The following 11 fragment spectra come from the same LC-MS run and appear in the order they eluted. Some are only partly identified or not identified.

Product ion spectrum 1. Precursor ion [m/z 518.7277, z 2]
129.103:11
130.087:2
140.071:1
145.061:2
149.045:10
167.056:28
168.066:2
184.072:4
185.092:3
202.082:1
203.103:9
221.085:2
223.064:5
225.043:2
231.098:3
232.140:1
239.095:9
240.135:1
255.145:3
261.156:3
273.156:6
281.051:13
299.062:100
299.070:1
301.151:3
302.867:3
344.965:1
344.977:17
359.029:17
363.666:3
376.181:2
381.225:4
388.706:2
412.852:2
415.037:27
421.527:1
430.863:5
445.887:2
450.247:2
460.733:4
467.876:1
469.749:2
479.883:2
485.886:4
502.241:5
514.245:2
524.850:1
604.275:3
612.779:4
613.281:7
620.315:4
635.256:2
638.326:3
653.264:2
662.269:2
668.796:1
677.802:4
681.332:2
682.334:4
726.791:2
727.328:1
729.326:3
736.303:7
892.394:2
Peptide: GSGVTSS[Phospho]PHK
Confidence: fair
Could also be: GSGVTS[Phospho]SPHK (speculative)
Peak identities, assuming the first: 129.103 y1-H2O, 130.087 y1-NH3, 145.061 b2, 184.072 b3-H2O, 202.082 b3, 273.156 a4, 301.151 b4, 381.225 y3, 450.247 y4-H3PO4, 635.256 y5, 638.326 y6-H3PO4, 736.303 y6, 892.394 y8

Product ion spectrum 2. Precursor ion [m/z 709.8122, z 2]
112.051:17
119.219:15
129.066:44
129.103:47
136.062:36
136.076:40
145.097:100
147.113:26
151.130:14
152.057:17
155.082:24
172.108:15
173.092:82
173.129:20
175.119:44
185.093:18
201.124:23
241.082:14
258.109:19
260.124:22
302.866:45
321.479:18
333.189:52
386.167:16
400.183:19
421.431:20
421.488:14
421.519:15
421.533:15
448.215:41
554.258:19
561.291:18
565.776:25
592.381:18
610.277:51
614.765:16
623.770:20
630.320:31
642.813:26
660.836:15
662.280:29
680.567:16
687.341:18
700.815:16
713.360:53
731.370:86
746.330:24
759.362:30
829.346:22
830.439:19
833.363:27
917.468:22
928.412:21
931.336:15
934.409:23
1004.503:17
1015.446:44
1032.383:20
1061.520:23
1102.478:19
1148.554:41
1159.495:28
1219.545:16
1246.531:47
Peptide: TASGSSVTS[Phospho]LDGTR
Confidence: good
Modified residues: phosphorylation on S9 | Calculated mass: 1417.6086 Da | Order taken from the database: T1-A2, T8-L10, G12-T13
Peak identities: 145.097 a2, 155.082 b2-H2O, 173.092 b2, 173.129 internal VT-CO, 175.119 y1, 201.124 internal VT, 260.124 b3, 333.189 y3, 386.167 b5-H2O, 448.215 y4, 614.765 y12-H2O++, 623.770 y12++, 630.320 y6-H3PO4, 731.370 y7-H3PO4, 829.346 y7, 830.439 y8-H3PO4, 917.468 y9-H3PO4, 928.412 y8, 1004.503 y10-H3PO4, 1015.446 y9, 1061.520 y11-H3PO4, 1102.478 y10, 1148.554 y12-H3PO4, 1159.495 y11, 1246.531 y12

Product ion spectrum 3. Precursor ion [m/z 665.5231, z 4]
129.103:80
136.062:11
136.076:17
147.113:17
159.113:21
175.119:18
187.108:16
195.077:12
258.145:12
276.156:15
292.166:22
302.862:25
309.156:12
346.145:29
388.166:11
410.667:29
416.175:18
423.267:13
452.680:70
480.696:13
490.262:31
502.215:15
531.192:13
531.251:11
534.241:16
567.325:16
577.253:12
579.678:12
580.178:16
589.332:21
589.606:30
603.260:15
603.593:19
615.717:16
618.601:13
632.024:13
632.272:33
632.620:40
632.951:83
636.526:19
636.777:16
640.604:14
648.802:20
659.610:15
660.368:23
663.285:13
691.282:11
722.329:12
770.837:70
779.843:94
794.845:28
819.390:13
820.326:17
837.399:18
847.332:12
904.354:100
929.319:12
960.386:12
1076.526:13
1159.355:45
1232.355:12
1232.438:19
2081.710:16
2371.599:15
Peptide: EEKESEDKPEIEDVGS[Phospho]DEEEEK
Confidence: good
Modified residues: phosphorylation on S16 | Calculated mass: 2658.0593 Da | Order taken from the database: E1-S5, E6-D7, K8-E12, V14-D17
Peak identities: 129.103 y1-H2O, 147.113 y1, 258.145 y2-H2O, 276.156 y2, 452.680 y8-H3PO4++, 502.215 y9-H3PO4++, 534.241 y4, 603.260 b5, 648.802 b11-H2O++, 663.285 y5, 722.329 b12++, 770.837 b13-H2O++, 779.843 b13++, 847.332 b7, 904.354 y8-H3PO4

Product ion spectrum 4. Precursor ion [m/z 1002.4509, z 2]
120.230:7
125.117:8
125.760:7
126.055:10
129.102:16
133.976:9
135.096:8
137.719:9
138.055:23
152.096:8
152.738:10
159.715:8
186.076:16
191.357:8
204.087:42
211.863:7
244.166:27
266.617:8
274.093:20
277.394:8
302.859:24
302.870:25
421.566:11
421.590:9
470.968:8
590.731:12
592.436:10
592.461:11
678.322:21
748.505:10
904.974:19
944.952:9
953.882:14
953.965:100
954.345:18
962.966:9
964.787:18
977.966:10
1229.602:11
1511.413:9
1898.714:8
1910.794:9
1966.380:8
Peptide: KTEVVMNSQQT[Phospho]PVGT[Phospho]PK
Confidence: speculative
Could also be: KTEVVMNS[Phospho]QQTPVGT[Phospho]PK (speculative); KT[Phospho]EVVMNSQQTPVGT[Phospho]PK (speculative)
Peak identities, assuming the first: 129.102 y1-H2O, 244.166 y2, 678.322 y6

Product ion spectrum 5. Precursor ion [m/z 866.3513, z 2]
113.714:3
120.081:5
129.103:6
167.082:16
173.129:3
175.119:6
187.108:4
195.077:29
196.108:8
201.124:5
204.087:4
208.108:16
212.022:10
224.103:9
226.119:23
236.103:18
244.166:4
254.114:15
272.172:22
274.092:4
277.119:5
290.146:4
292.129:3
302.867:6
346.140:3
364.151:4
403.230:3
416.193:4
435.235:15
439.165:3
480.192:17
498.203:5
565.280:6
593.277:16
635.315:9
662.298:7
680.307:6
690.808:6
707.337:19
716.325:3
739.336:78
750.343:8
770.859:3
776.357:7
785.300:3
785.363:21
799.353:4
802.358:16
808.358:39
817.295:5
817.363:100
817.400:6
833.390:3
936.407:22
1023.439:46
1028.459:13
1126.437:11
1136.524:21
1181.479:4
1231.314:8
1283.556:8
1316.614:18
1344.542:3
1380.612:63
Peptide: SS[Phospho]PPM[Oxidation]LSADDAEYPR
Confidence: tentative
Could also be: S[Phospho]SPPM[Oxidation]LSADDAEYPR (speculative)
Peak identities, assuming the first: 173.129 internal LS-CO, 175.119 y1, 201.124 internal LS, 254.114 b3-H3PO4, 272.172 y2, 346.140 internal AEY-H2O, 364.151 internal AEY, 435.235 y3, 498.203 b5-H3PO4, 635.315 y5, 690.808 y12++, 707.337 y13-CH4SO++, 739.336 y13++, 750.343 y6, 817.363 precursor-H3PO4++, 936.407 y8, 1023.439 y9, 1136.524 y10, 1283.556 y11, 1316.614 y12-CH4SO, 1380.612 y12

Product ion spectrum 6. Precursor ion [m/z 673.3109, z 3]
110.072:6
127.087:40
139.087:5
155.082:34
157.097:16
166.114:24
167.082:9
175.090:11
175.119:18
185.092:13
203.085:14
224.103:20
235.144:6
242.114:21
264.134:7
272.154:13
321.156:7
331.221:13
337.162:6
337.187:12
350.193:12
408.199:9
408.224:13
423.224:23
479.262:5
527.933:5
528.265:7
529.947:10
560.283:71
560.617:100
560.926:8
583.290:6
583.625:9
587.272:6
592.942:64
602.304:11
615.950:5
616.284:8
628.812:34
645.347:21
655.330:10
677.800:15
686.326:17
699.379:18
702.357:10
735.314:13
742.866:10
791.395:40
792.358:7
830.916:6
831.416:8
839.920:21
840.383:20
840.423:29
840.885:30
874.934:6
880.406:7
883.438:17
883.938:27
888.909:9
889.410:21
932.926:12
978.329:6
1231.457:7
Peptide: AMVSPFHS[Phospho]PPSTPSSPGVR
Confidence: speculative
Could also be: AMVSPFHSPPST[Phospho]PSSPGVR (speculative); GPSPPLNGNILS[Phospho]C[Carbamidomethyl]SPDRR selected as M+1 (speculative); AMVS[Phospho]PFHSPPSTPSSPGVR (speculative)
Peak identities, assuming the first: 110.072 Imm-H, 175.090 a2, 175.119 y1, 203.085 b2, 350.193 y7++, 616.284 y12-NH3++, 699.379 y7

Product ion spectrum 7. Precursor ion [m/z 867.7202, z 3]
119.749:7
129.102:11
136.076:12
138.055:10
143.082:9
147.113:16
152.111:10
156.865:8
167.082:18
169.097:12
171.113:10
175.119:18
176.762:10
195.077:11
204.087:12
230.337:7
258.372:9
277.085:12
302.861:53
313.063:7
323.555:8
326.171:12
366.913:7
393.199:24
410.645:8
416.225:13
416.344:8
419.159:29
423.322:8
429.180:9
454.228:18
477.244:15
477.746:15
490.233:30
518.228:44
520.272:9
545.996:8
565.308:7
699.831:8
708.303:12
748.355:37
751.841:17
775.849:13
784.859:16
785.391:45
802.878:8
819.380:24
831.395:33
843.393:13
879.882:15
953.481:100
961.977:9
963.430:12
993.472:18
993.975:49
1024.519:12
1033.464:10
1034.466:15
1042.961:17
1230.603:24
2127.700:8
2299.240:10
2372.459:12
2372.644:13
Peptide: AAEM[Oxidation]VPDLPS[Phospho]PPM[Oxidation]EAPAPASNPSGR
Confidence: good
Modified residues: oxidation on M4, phosphorylation on S10 and oxidation on M13 | Calculated mass: 2600.1288 Da | Order taken from the database: E3-M4, P6-L8, P9-E14, P16-A17, P18-N21, P22-G24
Peak identities: 143.082 b2, 175.119 y1, 326.171 internal PDL, 393.199 y8++, 416.225 y4, 419.159 b4, 454.228 b5-CH4SO, 477.244 y10++, 477.746 y10++ 13C, 490.233 a5, 518.228 b5, 785.391 y8, 843.393 b8, 879.882 y17++, 953.481 y10, 993.472 y20-H3PO4++, 1024.519 y11, 1033.464 y20-H2O++

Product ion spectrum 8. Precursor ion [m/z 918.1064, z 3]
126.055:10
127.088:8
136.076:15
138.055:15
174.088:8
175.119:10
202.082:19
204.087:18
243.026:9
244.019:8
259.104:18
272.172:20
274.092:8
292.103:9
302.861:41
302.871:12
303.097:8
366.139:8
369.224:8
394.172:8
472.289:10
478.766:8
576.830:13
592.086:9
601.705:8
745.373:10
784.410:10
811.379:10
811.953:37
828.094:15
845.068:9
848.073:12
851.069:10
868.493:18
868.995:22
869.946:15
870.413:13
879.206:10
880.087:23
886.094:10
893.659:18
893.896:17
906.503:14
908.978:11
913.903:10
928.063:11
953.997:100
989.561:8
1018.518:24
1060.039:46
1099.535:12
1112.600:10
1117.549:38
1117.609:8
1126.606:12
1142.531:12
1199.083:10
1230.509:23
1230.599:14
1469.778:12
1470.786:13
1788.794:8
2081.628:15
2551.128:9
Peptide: S[Phospho]SSC[Carbamidomethyl]GDTELLGQATLPVGSPSRPLSR
Confidence: tentative
Could also be: SS[Phospho]SC[Carbamidomethyl]GDTELLGQATLPVGSPSRPLSR (speculative); SSS[Phospho]C[Carbamidomethyl]GDTELLGQATLPVGSPSRPLSR (speculative)
Peak identities, assuming the first: 175.119 y1, 472.289 y4, 478.766 y9++, 576.830 y11++, 811.953 y16++, 868.493 y17++, 868.995 y17++ 13C, 989.561 y19++

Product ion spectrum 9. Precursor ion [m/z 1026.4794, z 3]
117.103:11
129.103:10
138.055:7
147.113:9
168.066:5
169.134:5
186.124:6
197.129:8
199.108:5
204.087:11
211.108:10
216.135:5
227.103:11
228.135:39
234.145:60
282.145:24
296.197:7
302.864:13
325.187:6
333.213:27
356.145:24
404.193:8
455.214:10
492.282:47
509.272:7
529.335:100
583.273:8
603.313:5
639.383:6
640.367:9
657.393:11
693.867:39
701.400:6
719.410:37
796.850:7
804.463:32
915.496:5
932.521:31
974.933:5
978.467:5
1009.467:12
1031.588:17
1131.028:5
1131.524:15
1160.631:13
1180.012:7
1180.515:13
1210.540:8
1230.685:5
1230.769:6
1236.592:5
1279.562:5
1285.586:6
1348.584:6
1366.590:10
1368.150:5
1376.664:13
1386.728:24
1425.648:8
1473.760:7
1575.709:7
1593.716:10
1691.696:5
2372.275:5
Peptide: VQPPSPLPSSMDS[Phospho]NSSPEEVQFQPVVSK
Confidence: tentative
Could also be: VQPPSPLPSSMDSNS[Phospho]SPEEVQFQPVVSK (speculative); VQPPSPLPSS[Phospho]MDSNSSPEEVQFQPVVSK (speculative); VQPPSPLPSSMDSNSS[Phospho]PEEVQFQPVVSK (speculative)
Peak identities, assuming the first: 129.103 y1-H2O, 147.113 y1, 169.134 internal PV-CO, 197.129 internal PV, 199.108 internal PE-CO, 211.108 b2-NH3, 216.135 y2-H2O, 227.103 internal PE, 228.135 b2, 234.145 y2, 282.145 internal PPS, 296.197 internal PVV, 325.187 b3, 333.213 y3, 356.145 internal PEE, 404.193 internal QFQ, 455.214 internal PEEV, 492.282 internal PPSPL, 509.272 b5, 529.335 y5, 583.273 internal PEEVQ, 639.383 y6-H2O, 640.367 y6-NH3, 657.393 y6, 693.867 y12++, 701.400 b7-H2O, 719.410 b7, 804.463 y7, 915.496 y8-NH3, 932.521 y8, 1031.588 y9, 1131.028 y21-H3PO4++, 1160.631 y10, 1180.012 y21++, 1180.515 y21++ 13C, 1236.592 b12, 1376.664 y26-H3PO4++, 1386.728 y12, 1425.648 y26++, 1473.760 y13, 1593.716 b16-H3PO4, 1691.696 b16

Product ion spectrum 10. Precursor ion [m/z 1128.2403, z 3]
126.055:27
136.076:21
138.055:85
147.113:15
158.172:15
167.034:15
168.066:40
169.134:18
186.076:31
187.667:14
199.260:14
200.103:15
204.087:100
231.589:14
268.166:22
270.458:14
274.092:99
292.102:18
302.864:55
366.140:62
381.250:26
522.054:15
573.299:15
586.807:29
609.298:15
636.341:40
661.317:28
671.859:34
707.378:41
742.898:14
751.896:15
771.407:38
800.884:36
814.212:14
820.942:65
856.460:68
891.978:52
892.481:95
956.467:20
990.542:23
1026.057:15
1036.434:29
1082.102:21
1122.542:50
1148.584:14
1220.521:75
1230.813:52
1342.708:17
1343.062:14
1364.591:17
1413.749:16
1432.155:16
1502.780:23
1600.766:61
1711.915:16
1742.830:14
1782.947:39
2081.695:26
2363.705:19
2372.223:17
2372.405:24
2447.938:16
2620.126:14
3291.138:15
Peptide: RPPEEPPVAAQVAAQVAAPVALPSPPT[Phospho]PSDGGTK
Confidence: fair
Could also be: RPPEEPPVAAQVAAQVAAPVALPS[Phospho]PPTPSDGGTK (speculative)
Peak identities, assuming the first: 147.113 y1, 200.103 internal AQ, 268.166 internal PVA, 381.250 internal PVAL, 586.807 b11++, 609.298 b5, 636.341 b12++, 661.317 y7, 671.859 b13++, 707.378 b14++, 751.896 y16-H3PO4++, 771.407 b15++, 800.884 y16++, 820.942 b16++, 856.460 b17++, 891.978 b18++, 892.481 b18++ 13C, 1036.434 y10, 1082.102 b22++, 1122.542 y12-H3PO4, 1220.521 y12, 1342.708 b13, 1413.749 b14, 1502.780 y16-H3PO4, 1600.766 y16, 1711.915 b17, 1742.830 y18, 1782.947 b18

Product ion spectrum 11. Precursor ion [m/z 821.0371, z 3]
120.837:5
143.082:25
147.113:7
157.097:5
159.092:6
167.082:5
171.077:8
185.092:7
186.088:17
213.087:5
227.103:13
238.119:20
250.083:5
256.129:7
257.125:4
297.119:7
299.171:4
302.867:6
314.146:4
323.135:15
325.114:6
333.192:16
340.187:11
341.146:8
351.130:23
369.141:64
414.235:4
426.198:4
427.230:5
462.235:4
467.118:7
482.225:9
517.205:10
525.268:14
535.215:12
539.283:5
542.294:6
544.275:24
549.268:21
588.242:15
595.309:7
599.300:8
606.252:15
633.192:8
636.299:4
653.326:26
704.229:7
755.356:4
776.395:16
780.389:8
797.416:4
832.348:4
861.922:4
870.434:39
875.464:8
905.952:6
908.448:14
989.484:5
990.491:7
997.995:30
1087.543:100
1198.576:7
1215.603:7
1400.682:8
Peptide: [Gln->pyro-Glu]-QS[Phospho]STPSAPELGQQPDVNISEWK
Confidence: tentative
Could also be: [Gln->pyro-Glu]-QSST[Phospho]PSAPELGQQPDVNISEWK (speculative); [Gln->pyro-Glu]-QSS[Phospho]TPSAPELGQQPDVNISEWK (speculative)
Peak identities, assuming the first: 147.113 y1, 157.097 internal PS-CO, 159.092 Imm-W, 167.082 internal PS-H2O, 185.092 internal PS, 186.088 internal GQ, 213.087 internal PD, 227.103 internal PE, 238.119 internal PSA-H2O, 256.129 internal PSA, 257.125 internal QQ, 299.171 internal LGQ, 314.146 internal GQQ, 333.192 y2, 340.187 internal PEL, 341.146 internal QPD, 369.141 b4-H3PO4, 414.235 internal VNIS, 426.198 internal PDVN, 427.230 internal LGQQ, 462.235 y3, 467.118 b4, 482.225 internal PSAPE, 525.268 internal PELGQ, 539.283 internal PDVNI, 544.275 y9++, 549.268 y4, 595.309 internal PSAPEL, 599.300 y10-H2O++, 633.192 b6-H2O, 653.326 internal PELGQQ, 704.229 b7-H2O, 776.395 y6, 861.922 y15-NH3++, 870.434 y15++, 875.464 y7, 905.952 y16++, 989.484 y18-NH3++, 990.491 y8, 997.995 y18++, 1087.543 y9, 1198.576 y10-NH3, 1215.603 y10, 1400.682 y12

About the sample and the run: The sample derives from Homo sapiens. Cryostat sections lysed in SDS/DTT, alkylated, ethanol precipitated; lysines chemically acetylated with NAS-d3 for global/acetylome, or Fe(III)-IMAC phosphopeptide enrichment; tryptic digestion; nanoLC C18 on Q Exactive HF-X, top20 or top15 DDA. The sample: material: brain tissue, entorhinal cortex; clinical group: Alzheimer's disease (Braak stage III-IV); extract: Fe(III)-IMAC phosphopeptide enrichment. The peptides come from proteins digested with trypsin. Acquired with HCD fragmentation.